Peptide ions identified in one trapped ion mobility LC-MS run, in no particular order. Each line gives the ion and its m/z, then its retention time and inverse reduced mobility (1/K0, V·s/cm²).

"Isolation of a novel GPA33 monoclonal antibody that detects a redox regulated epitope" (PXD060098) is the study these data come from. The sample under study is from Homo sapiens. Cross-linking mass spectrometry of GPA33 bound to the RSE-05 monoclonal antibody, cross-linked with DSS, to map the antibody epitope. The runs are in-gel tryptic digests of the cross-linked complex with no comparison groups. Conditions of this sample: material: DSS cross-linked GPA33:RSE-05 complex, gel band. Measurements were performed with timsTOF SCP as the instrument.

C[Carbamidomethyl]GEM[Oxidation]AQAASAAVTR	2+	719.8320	24.6	0.954
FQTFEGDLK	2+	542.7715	38.8	0.859
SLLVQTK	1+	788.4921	28.3	1.331
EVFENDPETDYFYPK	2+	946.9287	50.7	1.145
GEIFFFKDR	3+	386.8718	50.8	0.767
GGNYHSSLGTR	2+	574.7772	15.6	0.889
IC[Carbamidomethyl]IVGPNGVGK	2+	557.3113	37.6	0.874
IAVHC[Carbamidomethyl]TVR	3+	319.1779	19.4	0.708
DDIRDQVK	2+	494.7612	18.3	0.824
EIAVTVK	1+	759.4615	28.0	1.274
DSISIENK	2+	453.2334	23.8	0.795
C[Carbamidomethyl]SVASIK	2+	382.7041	19.9	0.735
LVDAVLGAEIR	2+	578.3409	49.0	0.884
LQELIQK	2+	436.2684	29.0	0.781
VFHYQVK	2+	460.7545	24.6	0.829
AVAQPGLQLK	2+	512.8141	34.2	0.859
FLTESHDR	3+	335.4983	18.2	0.711
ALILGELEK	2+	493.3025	49.7	0.844